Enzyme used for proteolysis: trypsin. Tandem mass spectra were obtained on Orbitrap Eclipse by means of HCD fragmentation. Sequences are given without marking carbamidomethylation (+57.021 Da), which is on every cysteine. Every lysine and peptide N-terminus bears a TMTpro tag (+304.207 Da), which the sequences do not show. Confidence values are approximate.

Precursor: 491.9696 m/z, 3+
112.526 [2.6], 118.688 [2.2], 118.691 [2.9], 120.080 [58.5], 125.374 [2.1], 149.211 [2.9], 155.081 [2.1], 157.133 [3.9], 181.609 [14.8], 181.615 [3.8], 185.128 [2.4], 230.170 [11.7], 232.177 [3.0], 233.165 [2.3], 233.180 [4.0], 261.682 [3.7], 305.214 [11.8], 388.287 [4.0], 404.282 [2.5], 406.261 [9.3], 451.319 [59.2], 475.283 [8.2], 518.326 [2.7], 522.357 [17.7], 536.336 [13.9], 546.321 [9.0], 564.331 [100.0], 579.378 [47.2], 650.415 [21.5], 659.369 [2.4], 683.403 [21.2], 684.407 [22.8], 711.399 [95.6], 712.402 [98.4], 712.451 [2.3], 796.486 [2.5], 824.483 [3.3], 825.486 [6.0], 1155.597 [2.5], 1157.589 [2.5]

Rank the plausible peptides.
TSAFIAGAK
Match probability: 99%

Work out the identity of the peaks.
120.080 imm(F)
157.133 internal IA-CO
185.128 internal IA
261.682 y2^2
305.214 tag ion
406.261 b1
451.319 y1
475.283 b2-H2O
522.357 y2
536.336 a3
546.321 b3-H2O
564.331 b3
579.378 y3
650.415 y4
683.403 a4
711.399 b4
796.486 a5
824.483 b5

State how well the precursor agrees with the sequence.
Theoretical m/z = 491.9689, thus error = +1.5 ppm.